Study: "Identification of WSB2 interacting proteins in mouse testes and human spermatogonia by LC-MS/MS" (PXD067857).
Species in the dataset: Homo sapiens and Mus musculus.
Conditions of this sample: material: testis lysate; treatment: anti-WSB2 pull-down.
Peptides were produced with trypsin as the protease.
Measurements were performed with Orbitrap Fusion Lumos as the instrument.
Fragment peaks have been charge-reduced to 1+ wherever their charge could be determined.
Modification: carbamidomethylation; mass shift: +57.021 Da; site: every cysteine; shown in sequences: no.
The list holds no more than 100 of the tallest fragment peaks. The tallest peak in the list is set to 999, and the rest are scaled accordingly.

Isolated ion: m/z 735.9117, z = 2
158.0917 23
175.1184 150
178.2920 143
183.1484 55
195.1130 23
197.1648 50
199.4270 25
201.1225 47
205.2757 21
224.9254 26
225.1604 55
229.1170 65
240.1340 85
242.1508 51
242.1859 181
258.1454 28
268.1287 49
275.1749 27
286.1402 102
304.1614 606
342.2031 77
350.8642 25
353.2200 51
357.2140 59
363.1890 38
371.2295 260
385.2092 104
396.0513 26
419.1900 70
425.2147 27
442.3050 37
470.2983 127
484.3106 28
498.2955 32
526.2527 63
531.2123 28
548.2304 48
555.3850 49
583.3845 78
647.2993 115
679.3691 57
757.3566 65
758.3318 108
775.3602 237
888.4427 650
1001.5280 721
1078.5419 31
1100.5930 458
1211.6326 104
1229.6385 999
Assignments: 158.0917 [y1-NH3] | 175.1184 [y1] | 201.1225 [internal EV-CO] | 225.1604 [b2-NH3] | 229.1170 [internal EV] | 240.1340 [internal KE-H2O] | 242.1508 [internal LQ] | 242.1859 [b2] | 258.1454 [internal KE] | 304.1614 [y2] | 342.2031 [internal EVL] | 353.2200 [b3-H2O] | 357.2140 [internal KEV] | 371.2295 [b3] | 419.1900 [y3] | 442.3050 [a4] | 470.2983 [b4] | 548.2304 [y4] | 555.3850 [a5] | 583.3845 [b5] | 647.2993 [y5] | 679.3691 [y11 2+] | 758.3318 [y6-NH3] | 775.3602 [y6] | 888.4427 [y7] | 1001.5280 [y8] | 1100.5930 [y9] | 1211.6326 [y10-H2O] | 1229.6385 [y10]
What it could be:
  LKEVLLQVEDER (near certain)
Calculated monoisotopic mass: 1469.8090 Da | Intensity explained: 85% | Bond coverage: 11 of 11 | Protein: Myosin-11 (Myh11, O08638) | Residues: 1851-1862 | Residues whose order the peaks leave open: none